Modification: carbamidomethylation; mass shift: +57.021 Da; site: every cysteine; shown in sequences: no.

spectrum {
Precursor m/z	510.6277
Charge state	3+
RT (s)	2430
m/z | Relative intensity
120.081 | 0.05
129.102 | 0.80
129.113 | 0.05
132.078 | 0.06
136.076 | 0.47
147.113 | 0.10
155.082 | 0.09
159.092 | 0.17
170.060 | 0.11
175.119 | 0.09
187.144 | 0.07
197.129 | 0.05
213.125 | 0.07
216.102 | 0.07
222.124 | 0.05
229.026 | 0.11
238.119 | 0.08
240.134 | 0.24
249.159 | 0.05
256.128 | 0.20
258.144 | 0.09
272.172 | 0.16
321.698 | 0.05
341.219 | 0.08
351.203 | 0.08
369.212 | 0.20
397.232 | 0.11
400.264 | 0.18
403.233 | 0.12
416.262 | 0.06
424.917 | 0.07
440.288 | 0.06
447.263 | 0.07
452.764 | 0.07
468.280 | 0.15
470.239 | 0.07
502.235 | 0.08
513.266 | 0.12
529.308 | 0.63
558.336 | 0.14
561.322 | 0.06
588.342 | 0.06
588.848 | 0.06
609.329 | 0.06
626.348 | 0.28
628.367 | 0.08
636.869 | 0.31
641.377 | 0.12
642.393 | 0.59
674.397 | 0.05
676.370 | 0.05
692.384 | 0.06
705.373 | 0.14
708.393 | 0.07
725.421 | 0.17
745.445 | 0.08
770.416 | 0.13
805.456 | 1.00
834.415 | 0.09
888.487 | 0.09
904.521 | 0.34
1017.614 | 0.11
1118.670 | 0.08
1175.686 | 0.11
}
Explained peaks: y1 +R at 175.119; y2 +P at 272.172; y3 +K at 400.264; y4 +E at 529.308; y5 +I at 642.393; y5^2+ at 321.698; y6 +Y at 805.456; y6^2+ at 403.233; y7 +V at 904.521; y7^2+ at 452.764; y8 +L at 1017.614; y9 +T at 1118.670; y10 +G at 1175.686; y10^2+ at 588.342; y11^2+ +P at 636.869; y11^3+ at 424.917; b2 +KE at 258.144; b5 +PGT at 513.266; b6 +L at 626.348; b7 +V at 725.421; b8 +Y at 888.487; y11-17^2+ at 628.367; y12-18^2+ at 692.384; b2-18 at 240.134; b6-17 at 609.329; b7-17 at 708.393; internal PG at 155.082; internal PGT-18 at 238.119; internal PGT at 256.128; internal PGTL at 369.212; internal IEKP at 468.280; R immonium at 129.113; Y immonium at 136.076; y10^2+ isotope at 588.848
Match: KEPGTLVYIEKPR (confidence 0.99)
PTMs: none | Calculated mass: 1528.8613 Da | Explained intensity: 67% | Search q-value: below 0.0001 | From protein: Sickle tail protein homolog (KIAA1217, Q5T5P2) | Residues: 513-525 | Protein's organism: Homo sapiens | Order not fixed by the main ion series: K1-E2

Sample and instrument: The sample under study is from Homo sapiens. Experimental condition: material: frontal cortex; clinical group: Alzheimer's disease. The proteins underwent trypsin digestion. Measured on Orbitrap Eclipse (HCD).